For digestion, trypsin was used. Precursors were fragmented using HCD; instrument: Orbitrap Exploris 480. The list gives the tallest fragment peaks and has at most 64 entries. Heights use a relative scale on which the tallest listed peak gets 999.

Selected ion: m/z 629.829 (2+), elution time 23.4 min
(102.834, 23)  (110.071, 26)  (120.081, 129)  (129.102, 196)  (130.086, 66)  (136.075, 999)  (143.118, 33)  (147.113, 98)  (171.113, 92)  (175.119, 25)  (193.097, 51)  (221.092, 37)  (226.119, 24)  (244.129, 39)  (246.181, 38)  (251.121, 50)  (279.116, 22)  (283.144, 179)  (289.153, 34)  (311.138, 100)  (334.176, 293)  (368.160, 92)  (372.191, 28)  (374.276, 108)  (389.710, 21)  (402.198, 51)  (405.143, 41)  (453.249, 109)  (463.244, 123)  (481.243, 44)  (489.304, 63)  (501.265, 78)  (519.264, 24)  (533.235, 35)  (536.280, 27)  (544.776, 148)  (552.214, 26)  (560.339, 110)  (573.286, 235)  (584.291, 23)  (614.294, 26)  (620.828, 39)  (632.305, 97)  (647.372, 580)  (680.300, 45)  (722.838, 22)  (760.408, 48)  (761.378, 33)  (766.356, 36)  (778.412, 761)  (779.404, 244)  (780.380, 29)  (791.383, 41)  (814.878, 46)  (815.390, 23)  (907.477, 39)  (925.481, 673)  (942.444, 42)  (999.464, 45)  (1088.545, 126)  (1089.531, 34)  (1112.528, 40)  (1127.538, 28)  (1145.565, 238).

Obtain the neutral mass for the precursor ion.
The m/z less the proton mass (1.00728), all multiplied by 2, is 1257.643 Da.

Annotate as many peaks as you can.
147.113 is y1 +K, 246.181 is y2 +V, 374.276 is y3 +K, 489.304 is y4 +D, 560.339 is y5 +A, 647.372 is y6 +S, 778.412 is y7 +M, 389.710 is y7²⁺, 925.481 is y8 +F, 463.244 is y8²⁺, 1088.545 is y9 +Y, 544.776 is y9²⁺, 1145.565 is y10 +G, 573.286 is y10²⁺, 171.113 is b2 +LG, 334.176 is b3 +Y, 481.243 is b4 +F, 129.102 is y1-H2O, 130.086 is y1-NH3, 760.408 is y7-H2O, 907.477 is y8-H2O, 143.118 is a2, 453.249 is a4, 620.828 is prec-H2O²⁺, 193.097 is internal-GY-CO, 221.092 is internal-GY, 244.129 is internal-DK, 251.121 is internal-FM-CO, 279.116 is internal-FM, 283.144 is internal-YF-CO, 311.138 is internal-YF, 368.160 is internal-GYF, 402.198 is internal-SADK, 405.143 is internal-MSAD, 120.081 is imm F, 136.075 is imm Y

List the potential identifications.
LGYFMSADKVK
P(correct): 99%

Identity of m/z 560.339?
It is y5 at m/z 560.339: the last 5 residues (ADKVK), charge 1+.

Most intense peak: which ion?
It is imm Y at m/z 136.075: the immonium ion of tyrosine.

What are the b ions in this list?
b2, b3 and b4.